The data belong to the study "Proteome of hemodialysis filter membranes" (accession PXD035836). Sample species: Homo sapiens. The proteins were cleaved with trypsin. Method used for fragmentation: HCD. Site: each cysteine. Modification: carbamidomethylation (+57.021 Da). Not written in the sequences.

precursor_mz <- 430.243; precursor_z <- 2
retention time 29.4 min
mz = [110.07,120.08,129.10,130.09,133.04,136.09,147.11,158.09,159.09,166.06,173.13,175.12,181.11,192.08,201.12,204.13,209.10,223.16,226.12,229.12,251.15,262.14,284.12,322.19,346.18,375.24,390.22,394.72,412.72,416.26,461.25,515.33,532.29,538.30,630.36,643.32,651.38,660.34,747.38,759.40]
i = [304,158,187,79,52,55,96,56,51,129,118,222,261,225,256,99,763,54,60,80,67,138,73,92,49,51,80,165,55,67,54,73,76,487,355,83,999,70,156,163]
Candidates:
1. AHLYSLR, probability 0.98
Chemical formula: C39H62N12O10
Calculated monoisotopic mass: 858.4712 Da
Explained intensity: 58%
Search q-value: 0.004
Protein match: Lysyl oxidase homolog 1 (LOXL1, Q08397)
Species: Homo sapiens
Explained peaks:
175.12  y1
375.24  y3
538.30  y4
651.38  y5
394.72  y6^2
209.10  b2
322.19  b3
158.09  y1-17
181.11  a2
173.13  internal SL-28
201.12  internal SL
223.16  internal HL-28
251.15  internal HL
110.07  imm. H